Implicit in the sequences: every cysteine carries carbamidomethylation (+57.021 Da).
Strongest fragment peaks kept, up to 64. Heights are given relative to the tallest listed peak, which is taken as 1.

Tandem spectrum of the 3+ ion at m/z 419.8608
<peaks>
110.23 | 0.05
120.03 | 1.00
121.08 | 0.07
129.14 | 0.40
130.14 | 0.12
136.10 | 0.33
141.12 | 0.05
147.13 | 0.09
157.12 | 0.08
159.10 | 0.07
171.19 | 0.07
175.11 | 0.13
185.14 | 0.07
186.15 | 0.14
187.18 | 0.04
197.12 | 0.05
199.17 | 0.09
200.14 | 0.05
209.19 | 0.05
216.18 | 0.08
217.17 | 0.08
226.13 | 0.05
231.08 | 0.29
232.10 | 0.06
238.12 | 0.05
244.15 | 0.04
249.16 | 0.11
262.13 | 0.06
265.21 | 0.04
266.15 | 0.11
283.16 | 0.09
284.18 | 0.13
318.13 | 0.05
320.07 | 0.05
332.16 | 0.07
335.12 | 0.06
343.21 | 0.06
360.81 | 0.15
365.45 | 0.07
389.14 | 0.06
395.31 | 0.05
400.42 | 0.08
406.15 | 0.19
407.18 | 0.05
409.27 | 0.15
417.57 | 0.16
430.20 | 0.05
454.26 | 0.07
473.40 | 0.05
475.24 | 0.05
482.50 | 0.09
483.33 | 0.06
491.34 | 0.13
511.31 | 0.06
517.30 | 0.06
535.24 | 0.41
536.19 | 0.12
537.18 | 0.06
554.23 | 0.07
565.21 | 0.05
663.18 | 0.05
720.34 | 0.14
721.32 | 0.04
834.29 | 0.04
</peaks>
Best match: EFFNGKEACR (prob. 99%)
Molecular formula: C54H80N16O17S
Monoisotopic mass: 1256.5608 Da
Precursor mass error: -0.2 ppm
Matched intensity: 43%
Backbone bonds with an ion: 7 of 9
Order not shown by the fragments: E1-F2, F3-N4
Ion assignments:
mz,ion
175.11,y1+
335.12,y2+
406.15,y3+
535.24,y4+
663.18,y5+
332.16,y5++
720.34,y6+
360.81,y6++
491.34,y8++
157.12,y1-H2O+
318.13,y2-NH3+
517.30,y4-H2O+
249.16,a2+
417.57,y7++ or b7-H2O++
120.03,imm(F)
407.18,y3+ isotope
536.19,y4+ isotope
721.32,y6+ isotope

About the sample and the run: Sample: Plasmodium berghei anka. MS2 resolution: low (0.5 m/z tolerance).